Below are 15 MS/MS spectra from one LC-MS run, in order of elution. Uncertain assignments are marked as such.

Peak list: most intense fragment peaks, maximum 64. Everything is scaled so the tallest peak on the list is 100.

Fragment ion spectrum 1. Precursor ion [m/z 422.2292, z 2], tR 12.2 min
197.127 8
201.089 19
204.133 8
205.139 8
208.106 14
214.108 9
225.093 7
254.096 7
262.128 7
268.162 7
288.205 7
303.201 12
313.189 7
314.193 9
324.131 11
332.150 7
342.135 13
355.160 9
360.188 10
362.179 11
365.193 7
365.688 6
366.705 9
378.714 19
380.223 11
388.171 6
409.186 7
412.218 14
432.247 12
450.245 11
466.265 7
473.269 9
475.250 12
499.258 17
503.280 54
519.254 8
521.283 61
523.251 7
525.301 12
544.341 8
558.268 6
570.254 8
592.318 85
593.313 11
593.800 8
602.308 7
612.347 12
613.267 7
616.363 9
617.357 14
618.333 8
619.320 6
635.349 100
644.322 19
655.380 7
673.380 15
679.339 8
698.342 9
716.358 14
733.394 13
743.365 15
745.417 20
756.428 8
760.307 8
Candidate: SGT(-h2o)IAEVGK 70%; S(-h2o)GTIAEVGK 20%
Localization is not certain.
Protein: Glycogen debranching enzyme (AGL, P35573)
Ions assigned (top candidate):
204.133 → y2
303.201 → y3
432.247 → y4
503.280 → y5
616.363 → y6
756.428 → y8
378.714 → y8 2+
412.218 → b5
523.251 → b6-H2O
679.339 → b8-H2O

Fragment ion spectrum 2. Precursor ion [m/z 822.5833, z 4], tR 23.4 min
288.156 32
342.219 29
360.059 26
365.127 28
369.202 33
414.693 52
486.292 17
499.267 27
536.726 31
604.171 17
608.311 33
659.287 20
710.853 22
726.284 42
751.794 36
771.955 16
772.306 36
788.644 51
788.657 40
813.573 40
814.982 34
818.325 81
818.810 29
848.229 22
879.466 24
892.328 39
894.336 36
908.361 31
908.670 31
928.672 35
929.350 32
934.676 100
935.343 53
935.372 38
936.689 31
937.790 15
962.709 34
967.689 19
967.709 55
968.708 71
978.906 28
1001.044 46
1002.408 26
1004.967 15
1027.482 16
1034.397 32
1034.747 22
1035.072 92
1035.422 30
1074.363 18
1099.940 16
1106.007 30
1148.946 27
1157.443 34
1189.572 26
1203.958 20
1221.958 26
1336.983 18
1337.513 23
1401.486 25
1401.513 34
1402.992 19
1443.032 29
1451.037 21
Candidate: SVTVVEDDEDEDGDDLLHHHHGSHC(cam)SSSGD 80%; other 20%
Ions assigned:
365.127 → y4
1035.422 → y19 2+
1099.940 → y20 2+
1157.443 → y21 2+
771.955 → y21 3+
1221.958 → y22 2+
814.982 → y22 3+
1336.983 → y24 2+
1401.513 → y25 2+
934.676 → y25 3+
1451.037 → y26 2+
967.709 → y26 3+
1034.397 → y28 3+
288.156 → b3
486.292 → b5
818.325 → prec-NH3 4+

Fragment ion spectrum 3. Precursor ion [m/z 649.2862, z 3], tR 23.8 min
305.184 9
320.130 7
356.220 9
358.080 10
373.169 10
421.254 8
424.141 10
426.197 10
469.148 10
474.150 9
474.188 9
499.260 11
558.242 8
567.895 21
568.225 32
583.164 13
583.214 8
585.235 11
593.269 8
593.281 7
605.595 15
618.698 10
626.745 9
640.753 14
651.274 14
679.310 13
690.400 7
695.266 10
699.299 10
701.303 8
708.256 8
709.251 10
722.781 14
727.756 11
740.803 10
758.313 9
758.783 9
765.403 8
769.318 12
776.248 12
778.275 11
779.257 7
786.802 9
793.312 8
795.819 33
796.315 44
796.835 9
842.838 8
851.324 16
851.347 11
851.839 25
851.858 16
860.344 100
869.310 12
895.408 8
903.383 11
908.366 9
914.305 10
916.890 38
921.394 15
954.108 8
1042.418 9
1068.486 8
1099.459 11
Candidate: LLEGGSMAHEDFC(cam)GHTGK 90%
Modified residues: carbamidomethylation on C13
Share of listed intensity explained: 39%
Backbone bonds with an ion: 6 of 17
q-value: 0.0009
Protein: Pirin (PIR, O00625)
Residues the ladder does not order: G4-E10, D11-C13, G14-H15, T16-K18
Ions assigned:
305.184 → y3
499.260 → y5
921.394 → y8
795.819 → y15 2+
860.344 → y16 2+
916.890 → y17 2+
356.220 → b3
903.383 → y8-H2O
585.235 → y10-H2O 2+
758.313 → y14-H2O 2+
851.347 → y16-H2O 2+
851.839 → y16-NH3 2+
908.366 → y17-NH3 2+
796.315 → y15 2+ isotope

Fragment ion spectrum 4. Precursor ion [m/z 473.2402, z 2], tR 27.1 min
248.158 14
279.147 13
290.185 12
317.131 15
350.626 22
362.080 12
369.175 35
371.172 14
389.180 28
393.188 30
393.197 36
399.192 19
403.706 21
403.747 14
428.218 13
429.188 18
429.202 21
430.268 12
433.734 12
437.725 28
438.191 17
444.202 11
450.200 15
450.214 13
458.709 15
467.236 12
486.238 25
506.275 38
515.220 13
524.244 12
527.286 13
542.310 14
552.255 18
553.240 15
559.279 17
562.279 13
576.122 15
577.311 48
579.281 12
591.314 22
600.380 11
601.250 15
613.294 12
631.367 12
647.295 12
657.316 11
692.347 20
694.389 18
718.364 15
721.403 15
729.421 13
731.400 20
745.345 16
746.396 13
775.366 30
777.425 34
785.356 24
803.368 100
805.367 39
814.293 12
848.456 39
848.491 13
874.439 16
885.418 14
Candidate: AVT(-h2o)DAIMSR 80%; AVTD(-h2o)AIMSR 5%
Localization is not certain.
Protein: E3 ubiquitin-protein ligase synoviolin (SYVN1, Q86TM6)
Ions assigned (top candidate):
393.188 → y3
506.275 → y4
577.311 → y5
692.347 → y6
775.366 → y7
874.439 → y8
437.725 → y8 2+
369.175 → b4

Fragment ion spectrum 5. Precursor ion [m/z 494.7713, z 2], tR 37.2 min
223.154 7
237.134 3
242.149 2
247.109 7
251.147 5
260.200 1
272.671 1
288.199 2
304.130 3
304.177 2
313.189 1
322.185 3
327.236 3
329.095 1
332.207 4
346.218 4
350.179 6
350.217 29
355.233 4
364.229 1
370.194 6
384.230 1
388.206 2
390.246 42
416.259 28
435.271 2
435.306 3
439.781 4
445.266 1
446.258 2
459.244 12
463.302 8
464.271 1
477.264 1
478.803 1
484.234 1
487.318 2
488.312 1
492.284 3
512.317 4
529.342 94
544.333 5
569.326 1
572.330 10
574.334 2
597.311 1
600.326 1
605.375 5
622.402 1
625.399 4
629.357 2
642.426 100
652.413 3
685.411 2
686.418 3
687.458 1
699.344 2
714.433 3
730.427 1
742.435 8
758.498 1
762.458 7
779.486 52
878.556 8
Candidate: HLHAILGPM 80%; other 20%
Ions assigned:
247.109 → y2
304.130 → y3
251.147 → b2
388.206 → b3
459.244 → b4
572.330 → b5
685.411 → b6
742.435 → b7
370.194 → b3-H2O
223.154 → a2
544.333 → a5
714.433 → a7

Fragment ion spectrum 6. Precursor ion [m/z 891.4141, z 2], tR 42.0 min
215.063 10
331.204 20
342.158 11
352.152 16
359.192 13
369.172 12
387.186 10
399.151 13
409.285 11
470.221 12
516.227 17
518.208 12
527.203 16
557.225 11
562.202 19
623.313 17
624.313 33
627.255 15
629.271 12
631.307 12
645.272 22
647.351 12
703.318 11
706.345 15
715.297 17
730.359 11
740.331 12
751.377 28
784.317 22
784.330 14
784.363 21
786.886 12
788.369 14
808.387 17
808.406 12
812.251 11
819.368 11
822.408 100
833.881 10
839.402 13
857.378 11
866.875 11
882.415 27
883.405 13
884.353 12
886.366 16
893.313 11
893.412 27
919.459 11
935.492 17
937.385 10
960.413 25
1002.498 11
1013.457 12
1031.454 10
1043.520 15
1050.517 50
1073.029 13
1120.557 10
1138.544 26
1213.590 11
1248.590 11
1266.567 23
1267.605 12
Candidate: VDATEESDLAQQ(deam)YGVR 90%; VDATEESDLAQ(deam)QYGVR 5%
Localization is not certain.
Modified residues: deamidation on Q12
Share of listed intensity explained: 37%
Backbone bonds with an ion: 10 of 15
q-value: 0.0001
Protein: Protein disulfide-isomerase (P4HB, P07237)
Residues the ladder does not order: V1-D2, A3-T4, Q12-Y13, G14-R16
Ions assigned (top candidate):
331.204 → y3
623.313 → y5
751.377 → y6
822.408 → y7
935.492 → y8
1050.517 → y9
784.363 → y14 2+
387.186 → b4
516.227 → b5
645.272 → b6
960.413 → b9
1031.454 → b10
1248.590 → y11-H2O
740.331 → y13-NH3 2+
369.172 → b4-H2O
627.255 → b6-H2O
359.192 → a4

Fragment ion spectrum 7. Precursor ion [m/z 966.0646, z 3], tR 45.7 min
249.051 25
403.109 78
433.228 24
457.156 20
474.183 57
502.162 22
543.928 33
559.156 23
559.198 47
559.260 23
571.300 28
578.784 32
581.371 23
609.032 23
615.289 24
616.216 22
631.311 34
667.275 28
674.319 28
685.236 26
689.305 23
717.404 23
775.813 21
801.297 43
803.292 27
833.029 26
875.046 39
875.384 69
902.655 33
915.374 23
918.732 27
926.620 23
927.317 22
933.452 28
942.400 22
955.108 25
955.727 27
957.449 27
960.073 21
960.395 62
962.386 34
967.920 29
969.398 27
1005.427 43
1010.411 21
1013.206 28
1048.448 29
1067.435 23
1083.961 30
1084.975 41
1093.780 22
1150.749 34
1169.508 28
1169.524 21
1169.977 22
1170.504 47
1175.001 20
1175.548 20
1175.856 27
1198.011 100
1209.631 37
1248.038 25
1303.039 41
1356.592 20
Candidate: C(cam)MQ(-nh3)VGGNASASSFFHQHGC(cam)STNDTNAK 40%; other 60%
Ions assigned:
1010.411 → y9
1067.435 → y10
969.398 → y17 2+
1048.448 → y19 2+
1083.961 → y20 2+
1169.508 → y22 2+
1198.011 → y23 2+
1303.039 → y25 2+
403.109 → b3
559.198 → b5
616.216 → b6
801.297 → b8
915.374 → b17 2+
960.073 → prec-H2O 3+
960.395 → prec-NH3 3+

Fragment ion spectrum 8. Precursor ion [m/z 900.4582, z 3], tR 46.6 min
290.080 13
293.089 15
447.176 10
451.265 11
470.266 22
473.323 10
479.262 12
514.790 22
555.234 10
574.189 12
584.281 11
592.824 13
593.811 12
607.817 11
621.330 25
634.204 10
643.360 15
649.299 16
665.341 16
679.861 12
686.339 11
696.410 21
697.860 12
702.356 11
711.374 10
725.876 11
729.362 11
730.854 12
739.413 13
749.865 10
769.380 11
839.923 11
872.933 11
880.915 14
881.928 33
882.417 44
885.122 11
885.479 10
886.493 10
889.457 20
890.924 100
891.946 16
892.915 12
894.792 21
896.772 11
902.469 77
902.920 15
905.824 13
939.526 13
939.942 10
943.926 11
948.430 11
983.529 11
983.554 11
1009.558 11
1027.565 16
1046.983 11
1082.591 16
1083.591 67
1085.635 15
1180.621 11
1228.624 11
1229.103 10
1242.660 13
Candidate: MLELRPGSVVC(cam)ESGTGSGSVSHAIIR 90%
Modified residues: carbamidomethylation on C11
Share of listed intensity explained: 27%
Backbone bonds with an ion: 10 of 25
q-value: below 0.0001
Protein: tRNA (adenine(58)-N(1))-methyltransferase catalytic subunit TRMT61A (TRMT61A, Q96FX7)
Residues the ladder does not order: M1-R5, P6-V9, G16-S17, G18-V20, S21-R26
Ions assigned:
696.410 → y6
939.526 → y9
470.266 → y9 2+
1083.591 → y11
592.824 → y12 2+
621.330 → y13 2+
729.362 → y15 2+
643.360 → b5
983.529 → b9
1082.591 → b10
686.339 → b12 2+
880.915 → b17 2+
1009.558 → y10-NH3
749.865 → b14-NH3 2+
943.926 → b19-H2O 2+
894.792 → prec-NH3 3+

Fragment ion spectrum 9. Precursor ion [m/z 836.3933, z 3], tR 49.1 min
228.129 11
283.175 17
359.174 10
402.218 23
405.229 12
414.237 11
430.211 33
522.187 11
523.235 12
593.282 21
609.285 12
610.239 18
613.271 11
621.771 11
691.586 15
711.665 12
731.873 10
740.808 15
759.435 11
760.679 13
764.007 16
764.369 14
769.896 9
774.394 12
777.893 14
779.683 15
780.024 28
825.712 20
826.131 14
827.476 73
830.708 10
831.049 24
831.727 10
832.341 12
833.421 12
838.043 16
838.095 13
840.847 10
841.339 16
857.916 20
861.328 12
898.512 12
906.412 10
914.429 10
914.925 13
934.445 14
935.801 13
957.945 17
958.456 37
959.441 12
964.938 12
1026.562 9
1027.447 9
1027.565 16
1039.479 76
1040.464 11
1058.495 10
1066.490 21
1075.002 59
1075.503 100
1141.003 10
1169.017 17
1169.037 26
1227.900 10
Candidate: GLGMAYSNC(cam)QHDFQAPYLLHGK 90%
Modified residues: carbamidomethylation on C9
Share of listed intensity explained: 52%
Backbone bonds with an ion: 10 of 21
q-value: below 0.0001
Protein: MICOS complex subunit MIC10 (MICOS10, Q5TGZ0)
Residues the ladder does not order: G1-L2, N8-F13, P16-L18, L19-K22
Ions assigned:
827.476 → y7
414.237 → y7 2+
898.512 → y8
1026.562 → y9
914.429 → y15 2+
957.945 → y16 2+
1039.479 → y17 2+
1075.002 → y18 2+
760.679 → y19 3+
1169.037 → y20 2+
779.683 → y20 3+
359.174 → b4
430.211 → b5
840.847 → b15 2+
1027.447 → b18 2+
1066.490 → y18-NH3 2+
832.341 → b15-NH3 2+
402.218 → a5
830.708 → prec-NH3 3+
780.024 → y20 3+ isotope
831.049 → prec-NH3 3+ isotope
914.925 → y15 2+ isotope
1075.503 → y18 2+ isotope

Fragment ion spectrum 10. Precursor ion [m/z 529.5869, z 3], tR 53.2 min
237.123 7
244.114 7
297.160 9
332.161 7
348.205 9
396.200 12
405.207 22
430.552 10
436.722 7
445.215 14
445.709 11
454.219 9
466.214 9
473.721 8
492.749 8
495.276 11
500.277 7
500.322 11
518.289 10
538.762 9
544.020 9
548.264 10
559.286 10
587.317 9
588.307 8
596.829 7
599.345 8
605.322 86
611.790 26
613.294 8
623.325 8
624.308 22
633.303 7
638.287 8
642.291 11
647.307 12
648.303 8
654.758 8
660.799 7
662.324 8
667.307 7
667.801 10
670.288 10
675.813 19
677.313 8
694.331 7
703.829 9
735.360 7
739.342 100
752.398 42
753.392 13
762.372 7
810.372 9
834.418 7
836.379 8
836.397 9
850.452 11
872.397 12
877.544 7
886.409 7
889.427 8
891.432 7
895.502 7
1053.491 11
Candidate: QHSLHSAQWFAGAF 70%; other 30%
Ions assigned:
237.123 → y2
889.427 → b8
445.215 → b8 2+
611.790 → b10 2+
647.307 → b11 2+
675.813 → b12 2+
872.397 → b8-NH3
667.307 → b12-NH3 2+

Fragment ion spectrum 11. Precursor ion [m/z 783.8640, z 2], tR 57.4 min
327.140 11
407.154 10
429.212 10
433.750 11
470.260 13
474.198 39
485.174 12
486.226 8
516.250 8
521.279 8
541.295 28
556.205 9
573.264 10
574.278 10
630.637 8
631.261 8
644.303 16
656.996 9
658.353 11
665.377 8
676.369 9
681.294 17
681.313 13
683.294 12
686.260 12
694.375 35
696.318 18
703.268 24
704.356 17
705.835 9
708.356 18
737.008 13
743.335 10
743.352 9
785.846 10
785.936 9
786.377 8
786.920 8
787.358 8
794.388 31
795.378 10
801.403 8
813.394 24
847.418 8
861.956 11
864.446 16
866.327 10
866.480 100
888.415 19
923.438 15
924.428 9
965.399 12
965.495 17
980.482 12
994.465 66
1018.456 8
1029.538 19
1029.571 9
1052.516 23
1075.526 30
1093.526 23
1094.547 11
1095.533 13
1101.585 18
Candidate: ASWEVAEIC(cam)TLC(cam)K 99%
Modified residues: carbamidomethylation on C9 and carbamidomethylation on C12
Share of listed intensity explained: 27%
Backbone bonds with an ion: 6 of 12
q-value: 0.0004
Protein: Aflatoxin B1 aldehyde reductase member 2 (AKR7A2, O43488)
Residues the ladder does not order: A1-E4, T10-K13
Ions assigned:
521.279 → y4
681.313 → y5
794.388 → y6
923.438 → y7
994.465 → y8
1093.526 → y9
474.198 → b4
573.264 → b5
644.303 → b6
1075.526 → y9-H2O
696.318 → y11-NH3 2+
327.140 → b3-H2O

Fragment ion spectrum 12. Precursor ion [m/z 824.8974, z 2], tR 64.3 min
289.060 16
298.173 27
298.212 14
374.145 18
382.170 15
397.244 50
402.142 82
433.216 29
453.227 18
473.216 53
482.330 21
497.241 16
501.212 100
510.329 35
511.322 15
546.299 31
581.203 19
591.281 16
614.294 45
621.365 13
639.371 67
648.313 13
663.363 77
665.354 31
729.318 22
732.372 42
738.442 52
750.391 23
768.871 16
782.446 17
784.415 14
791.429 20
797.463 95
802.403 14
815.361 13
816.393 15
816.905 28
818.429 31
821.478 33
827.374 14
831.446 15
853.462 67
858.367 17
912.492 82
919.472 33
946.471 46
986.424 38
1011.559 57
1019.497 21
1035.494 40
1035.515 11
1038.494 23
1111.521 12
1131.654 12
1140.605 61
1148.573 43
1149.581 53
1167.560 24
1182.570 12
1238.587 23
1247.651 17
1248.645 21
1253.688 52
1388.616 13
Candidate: C(triox)HLVIDEQPLMFR 85%; other 15%
Modified residues: trioxidation on C1
Share of listed intensity explained: 34%
Backbone bonds with an ion: 8 of 12
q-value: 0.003
Protein: LIM and senescent cell antigen-like-containing domain protein 2 (LIMS2, Q7Z4I7)
Residues the ladder does not order: C1-H2, P9-L10, M11-R13
Ions assigned:
453.227 → y3
663.363 → y5
791.429 → y6
1035.494 → y8
1148.573 → y9
1247.651 → y10
289.060 → b2
402.142 → b3
501.212 → b4
614.294 → b5
729.318 → b6
858.367 → b7
986.424 → b8
374.145 → a3
473.216 → a4
816.393 → prec-NH3 2+
1149.581 → y9 isotope
1248.645 → y10 isotope

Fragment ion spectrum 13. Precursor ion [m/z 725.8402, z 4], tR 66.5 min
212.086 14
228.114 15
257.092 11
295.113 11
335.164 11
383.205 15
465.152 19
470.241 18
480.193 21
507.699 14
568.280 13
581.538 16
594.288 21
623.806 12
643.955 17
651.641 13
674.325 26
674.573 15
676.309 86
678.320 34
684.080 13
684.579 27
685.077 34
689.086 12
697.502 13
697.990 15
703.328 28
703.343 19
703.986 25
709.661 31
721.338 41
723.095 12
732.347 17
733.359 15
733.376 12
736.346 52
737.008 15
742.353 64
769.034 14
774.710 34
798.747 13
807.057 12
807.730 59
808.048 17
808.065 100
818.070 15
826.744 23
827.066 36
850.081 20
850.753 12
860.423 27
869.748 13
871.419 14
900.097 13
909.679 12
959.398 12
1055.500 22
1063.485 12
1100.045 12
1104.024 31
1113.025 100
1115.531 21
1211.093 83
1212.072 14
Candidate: LGVHPLSC(cam)HGWVLGEHGDSSVPVWSGM 45%; other 55%
Ions assigned:
480.193 → y4
676.309 → y6
1063.485 → b20 2+
1113.025 → b21 2+
742.353 → b21 3+
774.710 → b22 3+
1211.093 → b23 2+
807.730 → b23 3+
869.748 → b24 3+
1104.024 → b21-H2O 2+
721.338 → prec-H2O 4+
383.205 → internal-PVW
470.241 → internal-PVWS
808.065 → b23 3+ isotope

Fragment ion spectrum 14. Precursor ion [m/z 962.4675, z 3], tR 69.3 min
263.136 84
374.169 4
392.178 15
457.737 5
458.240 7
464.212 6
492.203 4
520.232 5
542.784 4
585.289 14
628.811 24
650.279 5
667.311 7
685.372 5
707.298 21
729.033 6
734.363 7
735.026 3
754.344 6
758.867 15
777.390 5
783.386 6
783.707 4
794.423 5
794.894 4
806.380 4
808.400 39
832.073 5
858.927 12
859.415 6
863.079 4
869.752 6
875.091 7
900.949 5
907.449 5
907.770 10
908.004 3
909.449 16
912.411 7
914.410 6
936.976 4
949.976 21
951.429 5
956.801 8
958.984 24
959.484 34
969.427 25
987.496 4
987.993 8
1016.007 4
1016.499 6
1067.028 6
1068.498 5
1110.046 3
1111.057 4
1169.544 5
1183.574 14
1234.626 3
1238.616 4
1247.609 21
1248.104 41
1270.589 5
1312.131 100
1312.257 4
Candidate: unidentified

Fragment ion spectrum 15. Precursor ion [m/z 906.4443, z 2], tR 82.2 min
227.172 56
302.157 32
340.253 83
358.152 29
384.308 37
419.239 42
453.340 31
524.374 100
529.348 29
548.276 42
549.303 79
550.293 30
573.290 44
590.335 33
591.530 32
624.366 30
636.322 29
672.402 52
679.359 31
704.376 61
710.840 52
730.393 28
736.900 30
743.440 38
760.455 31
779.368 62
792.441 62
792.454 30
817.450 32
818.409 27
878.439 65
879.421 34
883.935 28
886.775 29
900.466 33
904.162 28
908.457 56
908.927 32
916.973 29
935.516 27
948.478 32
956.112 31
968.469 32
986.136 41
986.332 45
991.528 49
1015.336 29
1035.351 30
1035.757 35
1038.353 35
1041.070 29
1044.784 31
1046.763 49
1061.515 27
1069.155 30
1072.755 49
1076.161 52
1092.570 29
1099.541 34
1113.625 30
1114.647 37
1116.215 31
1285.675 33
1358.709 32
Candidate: LINNYDMMLGVLMER 55%; other 45%
Ions assigned:
548.276 → y4
704.376 → y6
817.450 → y7
227.172 → b2
1061.515 → y9-H2O

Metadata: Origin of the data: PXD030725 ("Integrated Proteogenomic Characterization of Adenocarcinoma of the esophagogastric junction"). The sample originates from Homo sapiens. Recorded for this sample: material: esophagogastric junction tissue. Digestion was done with trypsin. The instrument was autoflex.